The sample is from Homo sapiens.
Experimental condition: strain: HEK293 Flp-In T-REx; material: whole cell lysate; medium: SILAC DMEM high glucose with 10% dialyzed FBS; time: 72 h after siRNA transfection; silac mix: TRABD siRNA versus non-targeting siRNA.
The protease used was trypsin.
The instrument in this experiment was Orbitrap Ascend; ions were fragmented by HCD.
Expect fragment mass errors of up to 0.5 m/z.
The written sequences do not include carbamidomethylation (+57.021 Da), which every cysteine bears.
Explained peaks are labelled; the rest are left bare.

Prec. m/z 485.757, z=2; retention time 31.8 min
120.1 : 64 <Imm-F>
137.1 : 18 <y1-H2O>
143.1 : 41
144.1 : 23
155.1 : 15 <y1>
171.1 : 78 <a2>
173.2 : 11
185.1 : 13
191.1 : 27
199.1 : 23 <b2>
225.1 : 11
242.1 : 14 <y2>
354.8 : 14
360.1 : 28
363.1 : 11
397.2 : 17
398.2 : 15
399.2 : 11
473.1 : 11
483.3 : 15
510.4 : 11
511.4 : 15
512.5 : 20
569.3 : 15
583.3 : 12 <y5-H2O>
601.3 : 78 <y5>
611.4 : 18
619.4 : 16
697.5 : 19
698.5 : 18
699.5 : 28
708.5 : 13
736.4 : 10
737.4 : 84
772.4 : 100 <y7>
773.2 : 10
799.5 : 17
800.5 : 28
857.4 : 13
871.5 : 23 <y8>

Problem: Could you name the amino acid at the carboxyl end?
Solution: Lysine (K)

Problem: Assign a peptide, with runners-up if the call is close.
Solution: VVGNPFDSK[+8.0142], 99%

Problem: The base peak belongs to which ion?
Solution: m/z 772.4 corresponds to y7, i.e. the last 7 residues (GNPFDSK), charge 1+.